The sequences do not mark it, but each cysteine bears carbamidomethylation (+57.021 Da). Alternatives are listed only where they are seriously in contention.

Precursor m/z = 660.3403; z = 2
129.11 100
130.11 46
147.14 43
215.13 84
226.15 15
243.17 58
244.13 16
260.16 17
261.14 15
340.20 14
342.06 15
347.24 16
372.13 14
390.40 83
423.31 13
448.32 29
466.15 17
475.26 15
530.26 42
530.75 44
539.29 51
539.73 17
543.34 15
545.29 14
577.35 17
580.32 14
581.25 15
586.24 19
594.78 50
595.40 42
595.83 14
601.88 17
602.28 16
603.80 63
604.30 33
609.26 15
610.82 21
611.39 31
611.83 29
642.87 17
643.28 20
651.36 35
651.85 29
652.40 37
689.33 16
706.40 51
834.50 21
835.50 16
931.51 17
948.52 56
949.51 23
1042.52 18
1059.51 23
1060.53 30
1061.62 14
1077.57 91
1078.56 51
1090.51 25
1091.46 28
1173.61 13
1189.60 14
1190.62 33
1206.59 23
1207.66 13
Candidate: IEENKEETSLK (confidence 99%)
PTMs: none | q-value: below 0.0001 | Protein match: ORC1-type DNA replication protein (Nmar_0001, A9A4Z2) | Position in protein: 293-303 | Organism: Nitrosopumilus maritimus | Residues whose order the peaks leave open: none
Matched peaks: 129.11 y1-H2O | 1077.57 y9 | 215.13 a2 | 603.80 y10++ | 243.17 b2 | 948.52 y8 | 706.40 y6 | 1078.56 y9 isotope | 539.29 y9++ | 147.14 y1 | 651.36 parent-H2O++ | 1060.53 b9 | 448.32 y4 | 949.51 y8 isotope | 1059.51 y9-H2O | 1206.59 y10 | 834.50 y7 | 1042.52 b9-H2O | 931.51 y8-NH3 | 577.35 y5 | 260.16 y2 | 689.33 y6-NH3 | 347.24 y3 | 1189.60 y10-NH3 | 372.13 b3 | 1061.62 b9 isotope | 1207.66 y10 isotope | 1173.61 b10

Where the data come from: Sampled organism(s): Nitrosopumilus maritimus SCM1. The study asks how growth temperature and iron availability interact to shape iron requirements and iron use efficiency in the marine ammonia-oxidizing archaeon Nitrosopumilus maritimus SCM1. Cultures were grown at 23, 27 and 32 °C under low-iron (250 nM) and high-iron (1.25 µM) conditions, and whole-cell proteomes were compared. Digested with trypsin. Instrument for these spectra: Orbitrap Fusion. Expect fragment mass errors of up to 0.5 m/z.